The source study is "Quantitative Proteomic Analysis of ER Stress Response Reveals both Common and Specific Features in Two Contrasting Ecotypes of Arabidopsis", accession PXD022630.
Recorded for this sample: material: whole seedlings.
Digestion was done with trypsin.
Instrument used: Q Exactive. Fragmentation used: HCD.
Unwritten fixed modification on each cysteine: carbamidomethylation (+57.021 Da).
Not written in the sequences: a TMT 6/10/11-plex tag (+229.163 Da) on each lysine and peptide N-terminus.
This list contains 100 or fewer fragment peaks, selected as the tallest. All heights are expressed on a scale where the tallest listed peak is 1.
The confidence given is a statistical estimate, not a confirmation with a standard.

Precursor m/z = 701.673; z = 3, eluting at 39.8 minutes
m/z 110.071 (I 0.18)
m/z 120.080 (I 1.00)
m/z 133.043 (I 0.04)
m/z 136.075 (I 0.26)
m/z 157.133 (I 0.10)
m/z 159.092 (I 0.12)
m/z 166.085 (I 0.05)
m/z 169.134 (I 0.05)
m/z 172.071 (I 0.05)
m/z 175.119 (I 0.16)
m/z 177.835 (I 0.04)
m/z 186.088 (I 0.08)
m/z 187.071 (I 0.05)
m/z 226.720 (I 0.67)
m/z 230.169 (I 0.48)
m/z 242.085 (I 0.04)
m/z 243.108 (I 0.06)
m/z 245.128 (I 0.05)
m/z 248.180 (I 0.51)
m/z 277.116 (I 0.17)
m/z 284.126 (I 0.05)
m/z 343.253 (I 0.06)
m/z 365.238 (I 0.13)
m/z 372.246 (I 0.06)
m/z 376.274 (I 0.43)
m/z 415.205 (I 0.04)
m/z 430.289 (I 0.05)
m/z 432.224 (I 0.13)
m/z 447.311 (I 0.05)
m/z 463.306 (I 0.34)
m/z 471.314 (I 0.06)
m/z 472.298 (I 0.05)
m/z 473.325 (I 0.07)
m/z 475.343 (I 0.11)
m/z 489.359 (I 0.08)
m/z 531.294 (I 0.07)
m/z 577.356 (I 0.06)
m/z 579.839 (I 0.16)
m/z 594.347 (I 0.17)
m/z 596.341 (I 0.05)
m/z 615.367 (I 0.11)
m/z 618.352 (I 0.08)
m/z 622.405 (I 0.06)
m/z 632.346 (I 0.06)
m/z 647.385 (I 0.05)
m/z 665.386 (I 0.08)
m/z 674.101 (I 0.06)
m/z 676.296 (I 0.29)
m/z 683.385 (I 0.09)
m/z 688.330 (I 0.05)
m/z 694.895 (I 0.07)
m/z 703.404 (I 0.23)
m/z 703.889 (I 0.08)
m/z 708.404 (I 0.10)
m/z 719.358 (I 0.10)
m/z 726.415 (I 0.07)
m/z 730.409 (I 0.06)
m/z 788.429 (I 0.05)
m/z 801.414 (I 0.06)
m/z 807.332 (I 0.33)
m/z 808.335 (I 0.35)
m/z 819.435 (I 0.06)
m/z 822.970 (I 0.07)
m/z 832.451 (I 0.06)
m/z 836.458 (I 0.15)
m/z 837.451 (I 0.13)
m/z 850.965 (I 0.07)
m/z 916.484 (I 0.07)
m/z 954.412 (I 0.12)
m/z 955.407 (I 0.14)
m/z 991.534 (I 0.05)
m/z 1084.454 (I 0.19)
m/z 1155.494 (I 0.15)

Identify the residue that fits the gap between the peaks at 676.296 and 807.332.
The distance between the peaks is 131.036, which fits the residue mass of methionine (M), 131.040.

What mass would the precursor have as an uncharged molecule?
The calculation (m/z − 1.00728) × 3 returns 2101.997 Da.

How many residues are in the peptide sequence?
The peptide is 15 residues long.

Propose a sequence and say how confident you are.
SDEDMFEAIGNAMSK (prob. 99%)

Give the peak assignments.
120.080: F immonium
230.169: cleaved tag
376.274: y1
808.335: b5 isotope
463.306: y2
807.332: b5
676.296: b4
594.347: y3
836.458: y6
955.407: b6 isotope
432.224: b2
837.451: y6 isotope
954.412: b6
665.386: y4
243.108: internal GNA
819.435: y6-17
647.385: y4-18

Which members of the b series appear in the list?
b2, b4, b5 and b6.

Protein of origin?
Probable alpha,alpha-trehalose-phosphate synthase [UDP-forming] 7 (TPS7, Q9LMI0), residues 781 to 795.

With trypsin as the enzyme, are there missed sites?
No missed cleavages.

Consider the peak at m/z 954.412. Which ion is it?
Assignment for m/z 954.412: b6, i.e. the first 6 residues (SDEDMF), charge 1+.